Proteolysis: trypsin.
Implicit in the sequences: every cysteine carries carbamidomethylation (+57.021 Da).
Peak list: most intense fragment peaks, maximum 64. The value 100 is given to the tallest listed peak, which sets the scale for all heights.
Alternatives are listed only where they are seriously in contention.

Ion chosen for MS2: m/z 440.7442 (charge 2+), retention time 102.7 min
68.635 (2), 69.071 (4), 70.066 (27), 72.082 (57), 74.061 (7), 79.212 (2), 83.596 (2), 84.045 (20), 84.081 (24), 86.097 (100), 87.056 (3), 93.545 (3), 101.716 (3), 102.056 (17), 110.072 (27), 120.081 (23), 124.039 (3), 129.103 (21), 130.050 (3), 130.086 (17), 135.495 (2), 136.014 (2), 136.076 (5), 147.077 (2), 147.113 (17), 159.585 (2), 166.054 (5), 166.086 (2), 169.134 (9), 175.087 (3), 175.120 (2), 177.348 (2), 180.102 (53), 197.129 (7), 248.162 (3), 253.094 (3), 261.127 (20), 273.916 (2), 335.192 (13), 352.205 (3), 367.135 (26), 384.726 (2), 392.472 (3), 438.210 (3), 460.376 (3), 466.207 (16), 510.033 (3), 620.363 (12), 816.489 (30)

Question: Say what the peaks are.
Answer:
147.113 → y1 +K
248.162 → y2 +T
335.192 → y3 +S
620.363 → y6 +ATL
261.127 → b2 +IM(ox)
129.103 → y1-H2O
130.086 → y1-NH3
197.129 → b2-CH4SO
74.061 → imm(T)
84.081 → imm(K-NH3)
86.097 → imm(L/I)

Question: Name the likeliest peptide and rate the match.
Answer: {"IM(ox)ATLSTK": "98%"}

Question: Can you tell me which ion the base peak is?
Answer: Assignment for m/z 86.097: imm(L/I), i.e. the immonium ion of leucine or isoleucine.